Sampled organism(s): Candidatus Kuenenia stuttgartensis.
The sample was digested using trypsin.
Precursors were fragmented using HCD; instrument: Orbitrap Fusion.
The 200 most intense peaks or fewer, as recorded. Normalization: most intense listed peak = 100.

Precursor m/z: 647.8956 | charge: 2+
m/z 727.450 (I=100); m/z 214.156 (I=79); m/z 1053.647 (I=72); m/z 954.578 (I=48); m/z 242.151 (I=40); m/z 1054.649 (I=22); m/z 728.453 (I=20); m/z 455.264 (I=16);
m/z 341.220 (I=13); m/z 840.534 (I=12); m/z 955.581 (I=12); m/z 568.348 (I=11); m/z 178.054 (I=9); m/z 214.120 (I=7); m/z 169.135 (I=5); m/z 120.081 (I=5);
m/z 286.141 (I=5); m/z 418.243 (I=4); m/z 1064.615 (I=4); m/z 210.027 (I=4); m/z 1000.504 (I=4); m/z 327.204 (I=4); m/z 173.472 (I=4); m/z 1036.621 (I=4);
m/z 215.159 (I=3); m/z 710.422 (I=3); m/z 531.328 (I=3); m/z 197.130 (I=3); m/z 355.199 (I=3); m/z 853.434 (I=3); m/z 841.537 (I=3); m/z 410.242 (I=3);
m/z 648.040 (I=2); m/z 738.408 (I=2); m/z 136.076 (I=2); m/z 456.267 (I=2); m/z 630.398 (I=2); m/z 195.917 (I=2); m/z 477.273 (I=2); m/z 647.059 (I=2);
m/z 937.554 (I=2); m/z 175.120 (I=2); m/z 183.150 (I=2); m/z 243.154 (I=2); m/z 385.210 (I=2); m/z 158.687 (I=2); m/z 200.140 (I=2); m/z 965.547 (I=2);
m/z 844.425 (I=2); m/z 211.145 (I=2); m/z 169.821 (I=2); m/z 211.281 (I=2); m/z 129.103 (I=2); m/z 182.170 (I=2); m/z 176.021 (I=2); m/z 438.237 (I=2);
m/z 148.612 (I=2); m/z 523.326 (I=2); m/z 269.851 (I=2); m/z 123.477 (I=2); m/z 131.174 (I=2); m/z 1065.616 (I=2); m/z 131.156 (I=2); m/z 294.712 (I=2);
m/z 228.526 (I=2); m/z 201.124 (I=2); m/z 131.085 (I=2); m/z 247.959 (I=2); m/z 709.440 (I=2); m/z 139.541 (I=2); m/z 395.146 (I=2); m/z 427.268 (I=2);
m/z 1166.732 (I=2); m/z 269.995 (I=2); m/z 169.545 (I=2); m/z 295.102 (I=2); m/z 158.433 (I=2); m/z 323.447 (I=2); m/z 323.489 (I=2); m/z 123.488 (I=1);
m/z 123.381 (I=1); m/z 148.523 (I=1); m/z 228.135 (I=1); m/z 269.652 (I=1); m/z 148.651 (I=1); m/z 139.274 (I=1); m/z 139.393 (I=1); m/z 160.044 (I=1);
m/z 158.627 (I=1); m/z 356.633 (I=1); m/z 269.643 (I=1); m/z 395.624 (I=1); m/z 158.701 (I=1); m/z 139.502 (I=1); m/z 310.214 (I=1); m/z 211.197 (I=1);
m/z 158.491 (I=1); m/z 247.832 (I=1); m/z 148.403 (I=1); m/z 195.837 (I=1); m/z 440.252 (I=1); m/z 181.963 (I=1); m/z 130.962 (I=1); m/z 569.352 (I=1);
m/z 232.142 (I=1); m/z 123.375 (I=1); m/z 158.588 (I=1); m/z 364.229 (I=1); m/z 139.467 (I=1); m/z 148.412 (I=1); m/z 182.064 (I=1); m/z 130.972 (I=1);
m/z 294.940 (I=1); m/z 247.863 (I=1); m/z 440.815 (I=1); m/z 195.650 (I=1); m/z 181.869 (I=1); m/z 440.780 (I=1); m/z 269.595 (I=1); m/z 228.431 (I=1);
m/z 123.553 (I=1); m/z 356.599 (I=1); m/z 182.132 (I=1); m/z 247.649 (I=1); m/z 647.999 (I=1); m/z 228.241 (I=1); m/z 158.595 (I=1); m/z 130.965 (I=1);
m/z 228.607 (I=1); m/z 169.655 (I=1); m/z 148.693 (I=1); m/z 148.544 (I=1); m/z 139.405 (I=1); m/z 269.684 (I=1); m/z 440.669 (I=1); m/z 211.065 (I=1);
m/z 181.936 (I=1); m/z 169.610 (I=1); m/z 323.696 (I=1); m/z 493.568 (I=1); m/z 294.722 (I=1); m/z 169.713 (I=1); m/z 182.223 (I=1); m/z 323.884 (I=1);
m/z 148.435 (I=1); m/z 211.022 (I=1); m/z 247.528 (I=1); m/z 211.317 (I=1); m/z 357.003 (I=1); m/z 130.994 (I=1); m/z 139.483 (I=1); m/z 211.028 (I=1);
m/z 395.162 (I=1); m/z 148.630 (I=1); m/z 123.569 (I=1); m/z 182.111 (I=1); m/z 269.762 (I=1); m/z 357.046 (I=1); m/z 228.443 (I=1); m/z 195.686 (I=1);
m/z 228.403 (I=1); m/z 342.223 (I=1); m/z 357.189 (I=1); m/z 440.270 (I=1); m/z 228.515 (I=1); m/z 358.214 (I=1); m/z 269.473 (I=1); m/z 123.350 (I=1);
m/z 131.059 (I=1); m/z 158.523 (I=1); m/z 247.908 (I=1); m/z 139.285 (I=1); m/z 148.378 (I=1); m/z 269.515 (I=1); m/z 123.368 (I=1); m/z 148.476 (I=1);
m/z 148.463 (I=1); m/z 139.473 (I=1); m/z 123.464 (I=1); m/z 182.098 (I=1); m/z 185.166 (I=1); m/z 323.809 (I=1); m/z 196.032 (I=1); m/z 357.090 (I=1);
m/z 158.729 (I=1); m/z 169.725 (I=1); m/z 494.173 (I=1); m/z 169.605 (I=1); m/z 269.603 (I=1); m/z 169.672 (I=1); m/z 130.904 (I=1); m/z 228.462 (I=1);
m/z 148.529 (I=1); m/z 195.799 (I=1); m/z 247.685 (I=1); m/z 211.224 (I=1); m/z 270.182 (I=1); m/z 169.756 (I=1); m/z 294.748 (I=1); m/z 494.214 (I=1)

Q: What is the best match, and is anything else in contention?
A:
1. [+57.0215]-AIVNIPVLSVGR (prob. 85%)

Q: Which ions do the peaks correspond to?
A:
169.135 internal PV-CO
175.120 y1
183.150 internal IP-CO
197.130 internal PV
200.140 internal NI-CO
201.124 internal LS
211.145 internal IP
214.120 internal VN
214.156 a2
215.159 a2 M+1
228.135 internal NI
232.142 y2
242.151 b2
243.154 b2 M+1
310.214 internal IPV
327.204 internal IVN
341.220 b3
342.223 b3 M+1
364.229 y7++
418.243 y4
427.268 a4
438.237 b4-NH3
455.264 b4
456.267 b4 M+1
531.328 y5
568.348 b5
569.352 b5 M+1
630.398 y6
709.440 y7-H2O
710.422 y7-NH3
727.450 y7
728.453 y7 M+1
840.534 y8
841.537 y8 M+1
937.554 y9-NH3
954.578 y9
955.581 y9 M+1
1036.621 y10-NH3
1053.647 y10
1054.649 y10 M+1
1166.732 y11